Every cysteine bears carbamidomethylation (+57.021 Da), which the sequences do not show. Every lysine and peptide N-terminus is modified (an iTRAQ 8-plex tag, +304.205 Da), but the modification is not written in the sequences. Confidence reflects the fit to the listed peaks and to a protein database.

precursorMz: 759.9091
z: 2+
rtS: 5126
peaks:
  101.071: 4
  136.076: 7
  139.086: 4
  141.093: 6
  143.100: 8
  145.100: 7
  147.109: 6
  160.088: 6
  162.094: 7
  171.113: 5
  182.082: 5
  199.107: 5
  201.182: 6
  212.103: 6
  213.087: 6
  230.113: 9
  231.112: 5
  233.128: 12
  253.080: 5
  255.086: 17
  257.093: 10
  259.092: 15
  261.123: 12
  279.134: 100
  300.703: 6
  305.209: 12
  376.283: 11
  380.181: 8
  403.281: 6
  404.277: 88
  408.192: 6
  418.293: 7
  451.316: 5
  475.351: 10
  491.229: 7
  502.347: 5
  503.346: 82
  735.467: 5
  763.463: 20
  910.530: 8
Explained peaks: y1 (182.082); y2 (279.134); y3 (380.181); b1 (404.277); b2 (503.346); b4 (763.463); b5 (910.530); y2-H2O (261.123); a1 (376.283); a2 (475.351); a4 (735.467); int. TP-CO (171.113); int. TP (199.107); int. TQ-H2O (212.103); int. TQ (230.113); int. PYF (408.192); Q immonium (101.071); Y immonium (136.076)
Best match: VVPYFTQTPY
Estimated probability: 99%
Modifications: only the fixed ones; Molecular formula: C67[13C]7H107N14[15N]O19; Monoisotopic mass: 1517.8073 Da; Error: -2.4 ppm; Share of listed intensity explained: 70%; Source protein: Basement membrane-specific heparan sulfate proteoglycan core protein (HSPG2, P98160); Observed mass: 1517.804 Da; Order not shown by the fragments: P3-Y4, T6-Q7

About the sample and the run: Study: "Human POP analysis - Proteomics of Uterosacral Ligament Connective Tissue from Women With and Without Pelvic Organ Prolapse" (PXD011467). Sample origin: Homo sapiens. Tissue ground in liquid nitrogen, extracted in SDS/DTT/Tris buffer at 95 °C with sonication, tryptic digestion, iTRAQ labelling, LC-MS/MS on a Q Exactive. The sample: material: uterosacral ligament connective tissue. Enzyme used for proteolysis: trypsin. The mass spectrometer used for acquisition was Q Exactive.